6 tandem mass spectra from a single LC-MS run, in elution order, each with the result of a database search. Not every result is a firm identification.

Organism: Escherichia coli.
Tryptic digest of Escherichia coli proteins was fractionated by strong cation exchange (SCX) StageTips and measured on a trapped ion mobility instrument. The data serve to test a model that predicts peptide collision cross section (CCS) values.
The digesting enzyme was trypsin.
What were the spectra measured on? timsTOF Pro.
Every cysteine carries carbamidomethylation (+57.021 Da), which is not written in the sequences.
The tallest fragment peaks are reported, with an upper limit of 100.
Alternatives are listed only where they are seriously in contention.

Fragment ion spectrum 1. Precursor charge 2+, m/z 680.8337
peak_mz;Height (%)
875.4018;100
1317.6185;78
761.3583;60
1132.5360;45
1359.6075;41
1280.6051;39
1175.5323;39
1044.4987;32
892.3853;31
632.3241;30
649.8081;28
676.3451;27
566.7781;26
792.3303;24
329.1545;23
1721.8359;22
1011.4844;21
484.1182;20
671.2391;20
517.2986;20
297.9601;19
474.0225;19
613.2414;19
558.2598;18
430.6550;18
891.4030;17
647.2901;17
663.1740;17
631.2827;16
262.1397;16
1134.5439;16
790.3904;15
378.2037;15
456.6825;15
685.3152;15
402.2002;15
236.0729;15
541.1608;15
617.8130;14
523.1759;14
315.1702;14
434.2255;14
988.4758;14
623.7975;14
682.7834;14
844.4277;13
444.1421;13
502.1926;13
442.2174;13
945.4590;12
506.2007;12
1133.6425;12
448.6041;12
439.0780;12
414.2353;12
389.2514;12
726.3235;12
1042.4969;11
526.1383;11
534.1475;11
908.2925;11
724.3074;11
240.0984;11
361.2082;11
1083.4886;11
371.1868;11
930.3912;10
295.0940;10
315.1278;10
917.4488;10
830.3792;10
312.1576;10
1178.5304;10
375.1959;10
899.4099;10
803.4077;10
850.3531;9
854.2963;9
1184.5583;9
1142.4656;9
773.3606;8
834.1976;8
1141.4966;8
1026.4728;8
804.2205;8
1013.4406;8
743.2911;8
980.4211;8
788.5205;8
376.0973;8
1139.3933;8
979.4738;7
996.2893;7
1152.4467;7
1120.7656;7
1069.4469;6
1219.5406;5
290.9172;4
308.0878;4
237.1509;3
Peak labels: none
Sequences that fit: unknown

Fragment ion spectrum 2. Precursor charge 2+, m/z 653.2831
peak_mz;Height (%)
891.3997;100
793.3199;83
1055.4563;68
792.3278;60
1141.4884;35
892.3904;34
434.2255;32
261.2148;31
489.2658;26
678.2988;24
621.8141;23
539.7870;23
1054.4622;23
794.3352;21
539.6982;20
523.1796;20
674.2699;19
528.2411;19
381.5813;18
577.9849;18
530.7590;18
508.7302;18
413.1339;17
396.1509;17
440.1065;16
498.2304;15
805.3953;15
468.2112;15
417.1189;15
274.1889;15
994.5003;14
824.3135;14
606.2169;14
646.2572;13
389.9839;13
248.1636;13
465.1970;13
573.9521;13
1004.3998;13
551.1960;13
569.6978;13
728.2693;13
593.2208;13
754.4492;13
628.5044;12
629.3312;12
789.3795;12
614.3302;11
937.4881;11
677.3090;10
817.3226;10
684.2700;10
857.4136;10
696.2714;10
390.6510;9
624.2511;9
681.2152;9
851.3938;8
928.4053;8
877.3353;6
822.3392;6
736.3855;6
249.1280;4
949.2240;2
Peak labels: none
Sequences that fit: unknown

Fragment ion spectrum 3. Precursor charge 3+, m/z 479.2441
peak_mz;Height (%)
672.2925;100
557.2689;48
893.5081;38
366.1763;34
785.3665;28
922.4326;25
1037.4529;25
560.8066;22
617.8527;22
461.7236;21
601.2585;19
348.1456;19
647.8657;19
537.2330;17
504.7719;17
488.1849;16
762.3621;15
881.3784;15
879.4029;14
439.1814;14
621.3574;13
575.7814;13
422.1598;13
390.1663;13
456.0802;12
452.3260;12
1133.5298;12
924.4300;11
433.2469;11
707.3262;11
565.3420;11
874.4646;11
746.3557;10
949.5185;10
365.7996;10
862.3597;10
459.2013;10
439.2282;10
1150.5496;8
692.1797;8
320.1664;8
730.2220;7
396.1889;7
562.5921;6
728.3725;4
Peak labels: none
Sequences that fit: none found

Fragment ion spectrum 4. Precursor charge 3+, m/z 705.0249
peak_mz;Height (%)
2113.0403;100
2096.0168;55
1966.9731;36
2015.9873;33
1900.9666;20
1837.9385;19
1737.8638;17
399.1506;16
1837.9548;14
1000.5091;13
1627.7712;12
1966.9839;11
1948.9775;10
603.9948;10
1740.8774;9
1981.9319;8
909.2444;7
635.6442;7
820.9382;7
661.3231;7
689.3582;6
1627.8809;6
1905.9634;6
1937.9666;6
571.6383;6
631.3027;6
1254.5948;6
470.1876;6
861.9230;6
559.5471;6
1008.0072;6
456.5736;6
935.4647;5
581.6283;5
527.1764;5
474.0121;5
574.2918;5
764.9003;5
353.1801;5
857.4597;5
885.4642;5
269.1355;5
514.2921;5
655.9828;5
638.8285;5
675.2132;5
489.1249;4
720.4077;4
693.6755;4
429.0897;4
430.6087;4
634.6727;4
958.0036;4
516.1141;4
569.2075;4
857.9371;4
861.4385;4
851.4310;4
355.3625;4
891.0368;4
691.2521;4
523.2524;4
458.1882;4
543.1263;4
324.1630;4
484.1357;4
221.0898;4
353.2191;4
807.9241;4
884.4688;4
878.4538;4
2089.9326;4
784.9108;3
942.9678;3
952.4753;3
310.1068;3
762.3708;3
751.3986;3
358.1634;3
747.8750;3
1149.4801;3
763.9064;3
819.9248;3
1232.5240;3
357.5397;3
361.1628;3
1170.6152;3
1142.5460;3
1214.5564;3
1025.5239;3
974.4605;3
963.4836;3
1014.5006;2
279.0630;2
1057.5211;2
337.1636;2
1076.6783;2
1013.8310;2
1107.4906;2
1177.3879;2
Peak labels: none
Sequences that fit: unidentified

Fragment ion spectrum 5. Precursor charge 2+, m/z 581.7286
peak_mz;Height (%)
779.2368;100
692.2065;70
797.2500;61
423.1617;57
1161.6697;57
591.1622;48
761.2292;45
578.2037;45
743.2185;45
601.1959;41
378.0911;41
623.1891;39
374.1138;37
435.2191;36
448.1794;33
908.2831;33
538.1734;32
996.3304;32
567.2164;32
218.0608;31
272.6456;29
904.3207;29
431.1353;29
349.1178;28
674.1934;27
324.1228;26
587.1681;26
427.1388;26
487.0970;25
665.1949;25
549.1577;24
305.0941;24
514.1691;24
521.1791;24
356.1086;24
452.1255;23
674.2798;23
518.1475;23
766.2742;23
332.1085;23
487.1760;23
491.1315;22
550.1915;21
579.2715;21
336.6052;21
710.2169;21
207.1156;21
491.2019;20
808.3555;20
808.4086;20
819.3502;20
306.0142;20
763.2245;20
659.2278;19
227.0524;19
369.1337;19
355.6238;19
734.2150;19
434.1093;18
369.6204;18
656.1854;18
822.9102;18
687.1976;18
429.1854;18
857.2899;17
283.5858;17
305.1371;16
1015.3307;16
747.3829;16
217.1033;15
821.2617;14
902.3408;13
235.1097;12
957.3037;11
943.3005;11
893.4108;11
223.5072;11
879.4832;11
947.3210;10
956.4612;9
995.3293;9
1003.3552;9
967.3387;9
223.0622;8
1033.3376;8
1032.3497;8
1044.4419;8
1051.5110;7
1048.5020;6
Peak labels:
349.1178 → b3
623.1891 → b6
710.2169 → b7
797.2500 → b8
435.2191 → y4-18
579.2715 → y6-18
692.2065 → b7-18
779.2368 → b8-18
Sequences that fit: {"STCGCGSSFSI": 0.40}

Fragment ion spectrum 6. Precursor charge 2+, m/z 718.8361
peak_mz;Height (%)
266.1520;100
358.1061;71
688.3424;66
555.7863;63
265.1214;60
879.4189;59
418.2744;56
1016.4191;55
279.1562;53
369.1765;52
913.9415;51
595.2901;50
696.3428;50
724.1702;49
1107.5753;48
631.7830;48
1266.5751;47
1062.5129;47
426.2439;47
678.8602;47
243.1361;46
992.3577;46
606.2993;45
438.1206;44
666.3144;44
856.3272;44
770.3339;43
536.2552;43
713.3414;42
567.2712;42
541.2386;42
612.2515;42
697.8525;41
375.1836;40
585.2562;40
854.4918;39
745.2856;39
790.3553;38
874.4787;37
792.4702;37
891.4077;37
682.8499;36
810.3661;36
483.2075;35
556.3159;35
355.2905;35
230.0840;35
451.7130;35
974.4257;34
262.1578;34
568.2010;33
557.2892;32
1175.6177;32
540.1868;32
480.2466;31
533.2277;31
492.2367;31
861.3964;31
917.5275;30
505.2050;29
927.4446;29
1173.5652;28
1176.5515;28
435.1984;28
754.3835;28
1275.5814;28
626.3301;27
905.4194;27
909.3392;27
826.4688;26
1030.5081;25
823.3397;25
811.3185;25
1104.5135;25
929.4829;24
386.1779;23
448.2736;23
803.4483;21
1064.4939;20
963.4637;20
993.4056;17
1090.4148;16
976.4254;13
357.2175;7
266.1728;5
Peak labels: none
Sequences that fit: no reliable match